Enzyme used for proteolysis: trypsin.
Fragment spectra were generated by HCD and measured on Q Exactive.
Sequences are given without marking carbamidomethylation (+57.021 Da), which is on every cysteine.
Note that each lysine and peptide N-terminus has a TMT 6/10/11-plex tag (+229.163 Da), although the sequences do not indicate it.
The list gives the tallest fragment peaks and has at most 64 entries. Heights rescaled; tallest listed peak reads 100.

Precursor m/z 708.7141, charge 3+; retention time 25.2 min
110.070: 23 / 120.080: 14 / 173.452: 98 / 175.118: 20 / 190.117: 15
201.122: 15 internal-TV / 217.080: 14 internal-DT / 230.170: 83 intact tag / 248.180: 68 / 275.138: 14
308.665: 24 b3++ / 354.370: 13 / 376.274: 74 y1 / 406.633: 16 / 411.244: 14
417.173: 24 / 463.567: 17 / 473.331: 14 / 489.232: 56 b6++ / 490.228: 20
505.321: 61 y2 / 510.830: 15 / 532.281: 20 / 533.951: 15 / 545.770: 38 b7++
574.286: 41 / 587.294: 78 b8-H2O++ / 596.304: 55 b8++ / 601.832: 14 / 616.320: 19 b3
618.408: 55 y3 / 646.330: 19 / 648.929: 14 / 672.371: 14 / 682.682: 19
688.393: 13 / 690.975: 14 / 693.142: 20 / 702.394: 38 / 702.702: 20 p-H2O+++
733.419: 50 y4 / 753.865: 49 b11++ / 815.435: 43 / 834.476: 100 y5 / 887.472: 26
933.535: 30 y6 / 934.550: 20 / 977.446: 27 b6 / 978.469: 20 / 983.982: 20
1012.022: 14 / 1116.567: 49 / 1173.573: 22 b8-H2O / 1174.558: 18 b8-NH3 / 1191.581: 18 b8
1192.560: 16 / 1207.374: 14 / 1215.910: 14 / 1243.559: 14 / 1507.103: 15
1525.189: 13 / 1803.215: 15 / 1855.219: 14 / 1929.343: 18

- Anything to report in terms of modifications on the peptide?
  Yes. Modification entry: deamidation on N2.

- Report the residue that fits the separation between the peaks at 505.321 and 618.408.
  The difference is 113.087, which corresponds to leucine or isoleucine (L/I), residue mass 113.084.

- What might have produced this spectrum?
  RN(+0.98)DTMELTVTDIEK
How sure: very strong
Alternatives: none

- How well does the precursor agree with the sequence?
  That is an error of +0.9 ppm, since the calculated m/z is 708.7135.